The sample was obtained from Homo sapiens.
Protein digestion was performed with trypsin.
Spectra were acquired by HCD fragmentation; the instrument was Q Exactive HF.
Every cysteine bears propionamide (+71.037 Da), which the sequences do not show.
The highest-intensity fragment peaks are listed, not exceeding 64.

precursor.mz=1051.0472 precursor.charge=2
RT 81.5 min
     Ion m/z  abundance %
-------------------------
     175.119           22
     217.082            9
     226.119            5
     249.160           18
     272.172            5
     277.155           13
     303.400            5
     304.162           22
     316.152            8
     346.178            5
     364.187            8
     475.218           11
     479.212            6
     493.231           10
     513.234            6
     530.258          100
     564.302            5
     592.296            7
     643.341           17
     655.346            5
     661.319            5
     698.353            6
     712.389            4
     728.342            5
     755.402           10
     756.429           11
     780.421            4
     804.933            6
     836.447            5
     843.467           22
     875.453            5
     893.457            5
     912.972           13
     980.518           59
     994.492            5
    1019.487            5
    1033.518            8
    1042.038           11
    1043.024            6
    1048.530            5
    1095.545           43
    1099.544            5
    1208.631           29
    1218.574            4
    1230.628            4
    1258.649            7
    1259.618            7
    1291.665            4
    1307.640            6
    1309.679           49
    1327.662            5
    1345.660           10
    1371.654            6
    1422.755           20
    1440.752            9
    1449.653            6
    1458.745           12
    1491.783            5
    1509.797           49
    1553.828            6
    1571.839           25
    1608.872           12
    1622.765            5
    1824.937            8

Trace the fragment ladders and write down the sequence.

Precursor: m/z 1051.0472; charge: 2+; neutral mass: 2100.080 Da.

y ions in order from the C-terminus, measured from water plus a proton (19.018):
y1 175.119: +156.101 = R
y2 304.162: +129.043 = E
y4 530.258: +226.096 = a gap, perhaps E + P
y5 643.341: +113.083 = L/I
y6 756.429: +113.088 = L/I
y7 843.467: +87.038 = S
y8 980.518: +137.051 = H
y9 1095.545: +115.027 = D
y10 1208.631: +113.086 = L/I
y11 1309.679: +101.048 = T
y12 1422.755: +113.076 = L/I
y13 1509.797: +87.042 = S
y14 1608.872: +99.075 = V
y16 1824.937: +216.065 = a gap, perhaps D + T, or E + S
Between the last y ion and the whole peptide (MH+): 276.15 = a gap, perhaps L/I + Y

b series | from N-terminus | start H+ (1.007):
b2 277.155: +276.148 = a gap, perhaps L/I + Y
b3 364.187: +87.032 = S
b4 493.231: +129.044 = E
b5 592.296: +99.065 = V
b(n) 893.457: +301.161 = a gap, left open
b(n) 1345.660: +452.203 = a gap, left open
b(n) 1458.745: +113.085 = L/I
b(n) 1571.839: +113.094 = L/I

That gives {276.148}SEVSLTLDHSLL{226.096}ER; these steps do not settle the rest. Leu and Ile weigh the same, so both are written L.

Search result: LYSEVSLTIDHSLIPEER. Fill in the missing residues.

- LY: calculated 276.147, observed 276.148
- PE: calculated 226.095, observed 226.096
Total: 2100.074 Da calculated, 2100.080 Da from the precursor.

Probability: 0.99
Fragment ions:
175.12 y(1)
217.08 int SE
249.16 a(2)
277.16 b(2)
304.16 y(2)
316.15 int SEV
346.18 b(3)-H2O
364.19 b(3)
475.22 b(4)-H2O
479.21 int YSEV
493.23 b(4)
513.23 y(4)-NH3
530.26 y(4)
564.30 a(5)
592.30 b(5)
643.34 y(5)
655.35 y(11)++
661.32 b(6)-H2O
755.40 y(13)++
756.43 y(6)
804.93 y(14)++
843.47 y(7)
875.45 b(8)-H2O
893.46 b(8)
912.97 y(16)++
980.52 y(8)
994.49 y(17)++
1042.04 precursor-H2O++
1095.55 y(9)
1208.63 y(10)
1258.65 b(11)
1291.67 y(11)-H2O
1309.68 y(11)
1327.66 b(12)-H2O
1345.66 b(12)
1422.76 y(12)
1440.75 b(13)-H2O
1458.75 b(13)
1491.78 y(13)-H2O
1509.80 y(13)
1553.83 b(14)-H2O
1571.84 b(14)
1608.87 y(14)
1824.94 y(16)